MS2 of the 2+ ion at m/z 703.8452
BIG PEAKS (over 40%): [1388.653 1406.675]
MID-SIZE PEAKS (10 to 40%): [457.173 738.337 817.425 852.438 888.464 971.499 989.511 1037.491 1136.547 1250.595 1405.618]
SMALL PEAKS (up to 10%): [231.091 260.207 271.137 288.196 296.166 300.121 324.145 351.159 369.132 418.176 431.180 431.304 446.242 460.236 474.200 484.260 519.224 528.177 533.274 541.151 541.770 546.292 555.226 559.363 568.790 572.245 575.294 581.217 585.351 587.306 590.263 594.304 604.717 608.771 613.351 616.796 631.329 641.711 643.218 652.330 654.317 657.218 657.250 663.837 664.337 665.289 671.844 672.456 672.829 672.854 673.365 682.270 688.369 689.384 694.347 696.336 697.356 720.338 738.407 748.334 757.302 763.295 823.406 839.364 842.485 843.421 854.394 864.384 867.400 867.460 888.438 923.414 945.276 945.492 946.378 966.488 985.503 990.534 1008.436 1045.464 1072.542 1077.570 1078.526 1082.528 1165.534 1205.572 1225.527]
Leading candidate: [+57.0215]-VNM[+15.9949]TAEEEGLLK
P(correct): 35%
Other contenders: something else (confidence 65%)
Labelled peaks:
1406.675 → p
989.511 → y9
1250.595 → y11
1136.547 → y10
817.425 → y7
888.464 → y8
971.499 → y9-H2O
519.224 → b4
572.245 → b5-H2O
418.176 → b3
271.137 → b2
671.844 → p-CH4SO++
616.796 → y11-H2O++
590.263 → b5
1072.542 → y10-CH4SO

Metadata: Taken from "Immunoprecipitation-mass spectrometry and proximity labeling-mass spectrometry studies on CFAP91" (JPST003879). Source organism: Mus musculus. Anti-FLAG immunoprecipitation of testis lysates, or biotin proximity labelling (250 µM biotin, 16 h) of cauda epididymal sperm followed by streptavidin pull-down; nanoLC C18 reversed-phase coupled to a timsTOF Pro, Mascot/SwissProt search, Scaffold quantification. The sample: method: nanoLC-MS/MS, timsTOF Pro. Enzyme used for proteolysis: trypsin.